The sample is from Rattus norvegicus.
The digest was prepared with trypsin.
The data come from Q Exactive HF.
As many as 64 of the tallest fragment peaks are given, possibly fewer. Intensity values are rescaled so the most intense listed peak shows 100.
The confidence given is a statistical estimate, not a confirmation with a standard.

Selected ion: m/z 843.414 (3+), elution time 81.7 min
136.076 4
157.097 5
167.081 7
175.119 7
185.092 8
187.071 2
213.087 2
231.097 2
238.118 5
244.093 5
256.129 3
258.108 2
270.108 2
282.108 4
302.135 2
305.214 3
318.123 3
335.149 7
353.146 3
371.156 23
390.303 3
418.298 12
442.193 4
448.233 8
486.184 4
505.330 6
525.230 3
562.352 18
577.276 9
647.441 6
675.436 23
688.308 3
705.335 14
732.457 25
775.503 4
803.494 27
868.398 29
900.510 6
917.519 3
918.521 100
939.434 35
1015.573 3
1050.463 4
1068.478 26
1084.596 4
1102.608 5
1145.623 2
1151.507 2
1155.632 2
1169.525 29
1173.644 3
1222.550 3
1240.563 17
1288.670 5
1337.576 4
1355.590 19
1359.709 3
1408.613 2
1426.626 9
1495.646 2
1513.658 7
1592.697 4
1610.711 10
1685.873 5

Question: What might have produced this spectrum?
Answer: [+304.2071]-LSGLGADPSADATEAYQELC[+57.0215]R
Reliability: near certain, 99%

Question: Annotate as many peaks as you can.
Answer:
- immonium Y, 136.076
- int(PS-CO), 157.097
- int(PS-H2O), 167.081
- y1, 175.119
- int(PS), 185.092
- int(AD), 187.071
- int(DP), 213.087
- int(TE), 231.097
- int(PSA-H2O), 238.118
- int(GAD), 244.093
- int(PSA), 256.129
- int(QE), 258.108
- int(ATE), 302.135
- whole tag, 305.214
- y2-NH3, 318.123
- y2, 335.149
- int(ADPS), 371.156
- a1, 390.303
- b1, 418.298
- int(PSADA), 442.193
- y3, 448.233
- b2, 505.330
- b3, 562.352
- y4, 577.276
- a4, 647.441
- b4, 675.436
- y5-NH3, 688.308
- y5, 705.335
- b5, 732.457
- a6, 775.503
- b6, 803.494
- y6, 868.398
- b7-H2O, 900.510
- b7, 918.521
- y7, 939.434
- b8, 1015.573
- y8-H2O, 1050.463
- y8, 1068.478
- b9-H2O, 1084.596
- b9, 1102.608
- y9-H2O, 1151.507
- b10-H2O, 1155.632
- y9, 1169.525
- b10, 1173.644
- y10-H2O, 1222.550
- y10, 1240.563
- b11, 1288.670
- y11-H2O, 1337.576
- y11, 1355.590
- b12, 1359.709
- y12-H2O, 1408.613
- y12, 1426.626
- y13-H2O, 1495.646
- y13, 1513.658
- y14-H2O, 1592.697
- y14, 1610.711

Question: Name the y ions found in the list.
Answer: y1, y2, y3, y4, y5, y6, y7, y8, y9, y10, y11, y12, y13 and y14.